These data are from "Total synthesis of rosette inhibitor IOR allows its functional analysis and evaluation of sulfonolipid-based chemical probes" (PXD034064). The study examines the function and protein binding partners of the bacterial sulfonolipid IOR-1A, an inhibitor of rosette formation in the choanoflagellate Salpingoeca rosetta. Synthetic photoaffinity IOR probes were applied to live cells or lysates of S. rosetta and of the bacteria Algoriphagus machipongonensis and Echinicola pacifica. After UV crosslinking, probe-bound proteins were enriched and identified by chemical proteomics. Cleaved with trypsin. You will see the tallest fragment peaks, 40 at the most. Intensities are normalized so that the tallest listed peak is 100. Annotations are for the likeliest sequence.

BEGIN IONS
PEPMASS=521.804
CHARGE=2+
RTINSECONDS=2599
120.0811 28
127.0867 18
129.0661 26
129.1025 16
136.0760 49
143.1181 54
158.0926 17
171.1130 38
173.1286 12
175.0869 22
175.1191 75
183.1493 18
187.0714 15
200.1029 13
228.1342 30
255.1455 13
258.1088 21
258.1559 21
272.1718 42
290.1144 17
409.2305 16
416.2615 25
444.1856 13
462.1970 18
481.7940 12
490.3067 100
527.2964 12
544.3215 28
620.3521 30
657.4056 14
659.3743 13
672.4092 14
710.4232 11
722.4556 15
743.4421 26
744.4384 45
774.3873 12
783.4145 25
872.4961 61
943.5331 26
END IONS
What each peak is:
129.0661: AG internal
143.1181: a2
158.0926: y1-NH3
171.1130: b2
175.1191: y1
200.1029: AGA internal
228.1342: b3
416.2615: y4
527.2964: y5-NH3
544.3215: y5
657.4056: y6
744.4384: y7
872.4961: y9
943.5331: y10
First choice: VAGASLQGALR (almost certain)
Modifications: none | Calculated monoisotopic mass: 1041.5931 Da | Explained intensity: 44% | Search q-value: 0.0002 | Protein's organism: Salpingoeca rosetta | Observed mass: 1041.593 Da | Order not shown by the fragments: G8-L10